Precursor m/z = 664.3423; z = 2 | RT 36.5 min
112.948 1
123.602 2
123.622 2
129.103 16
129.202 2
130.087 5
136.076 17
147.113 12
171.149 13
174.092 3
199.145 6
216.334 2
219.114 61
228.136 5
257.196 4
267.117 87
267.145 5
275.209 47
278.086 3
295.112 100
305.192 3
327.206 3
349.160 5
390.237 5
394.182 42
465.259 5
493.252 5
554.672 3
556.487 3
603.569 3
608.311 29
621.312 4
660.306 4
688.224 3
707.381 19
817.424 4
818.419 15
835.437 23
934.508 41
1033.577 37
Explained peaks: 129.103: y1-H2O | 130.087: y1-NH3 | 136.076: immonium Y | 147.113: y1 | 171.149: int VV-CO | 199.145: int VV | 228.136: int VQ | 257.196: y2-H2O | 267.117: a2 | 275.209: y2 | 295.112: b2 | 327.206: int VVQ | 390.237: y3 | 394.182: b3 | 465.259: a4 | 493.252: b4 | 608.311: y5 | 621.312: b5 | 707.381: y6 | 817.424: y7-H2O | 818.419: y7-NH3 | 835.437: y7 | 934.508: y8 | 1033.577: y9
Plausible peptides: {"YMVVQVSMDKK": "almost certain"}
Modifications: none | Cleavages seen: 8 of 10 | Protein: Ral GTPase-activating protein subunit alpha-1 (RALGAPA1, Q6GYQ0) | Residues: 567-577 | Species: Homo sapiens | Precursor neutral mass: 1326.670 Da

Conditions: Material from Homo sapiens was analysed. The proteins were cleaved with trypsin. Ions fragmented via HCD.